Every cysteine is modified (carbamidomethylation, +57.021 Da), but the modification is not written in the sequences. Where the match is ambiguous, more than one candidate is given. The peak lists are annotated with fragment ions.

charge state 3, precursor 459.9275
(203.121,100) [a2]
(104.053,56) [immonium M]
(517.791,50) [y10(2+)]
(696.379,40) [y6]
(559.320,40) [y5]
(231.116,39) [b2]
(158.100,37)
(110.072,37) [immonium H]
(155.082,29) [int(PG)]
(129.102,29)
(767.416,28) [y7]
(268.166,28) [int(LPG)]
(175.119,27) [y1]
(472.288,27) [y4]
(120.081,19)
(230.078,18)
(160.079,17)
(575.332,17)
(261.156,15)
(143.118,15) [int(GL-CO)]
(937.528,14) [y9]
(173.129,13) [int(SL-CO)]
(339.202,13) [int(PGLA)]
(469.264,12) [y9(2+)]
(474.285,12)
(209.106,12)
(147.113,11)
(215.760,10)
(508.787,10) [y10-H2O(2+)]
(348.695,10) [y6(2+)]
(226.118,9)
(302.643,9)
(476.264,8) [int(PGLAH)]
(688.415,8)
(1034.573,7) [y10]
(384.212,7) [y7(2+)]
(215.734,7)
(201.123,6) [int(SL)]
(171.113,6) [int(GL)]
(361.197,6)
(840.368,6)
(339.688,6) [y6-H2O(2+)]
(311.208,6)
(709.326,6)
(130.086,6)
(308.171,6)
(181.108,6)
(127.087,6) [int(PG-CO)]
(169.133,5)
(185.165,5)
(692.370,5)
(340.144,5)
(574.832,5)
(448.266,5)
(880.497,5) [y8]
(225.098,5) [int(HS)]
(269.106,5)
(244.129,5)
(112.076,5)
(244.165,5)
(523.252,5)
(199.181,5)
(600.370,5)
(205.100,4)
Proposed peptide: MVLPGLAHSPSLR
Confidence: almost certain, 99%
Could also be: none found
PTMs: none
Precursor mass error: +0.6 ppm
Matched intensity: 65%
Protein's organism: Echinococcus multilocularis
Observed mass: 1376.761 Da

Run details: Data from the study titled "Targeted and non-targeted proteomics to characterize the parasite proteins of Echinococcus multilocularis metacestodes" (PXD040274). Origin (species): Echinococcus multilocularis. Sample details: material: metacestode vesicle tissue; method: nanoLC C18, Q Exactive, data-dependent label-free. The digestion used trypsin. Frag. method: HCD.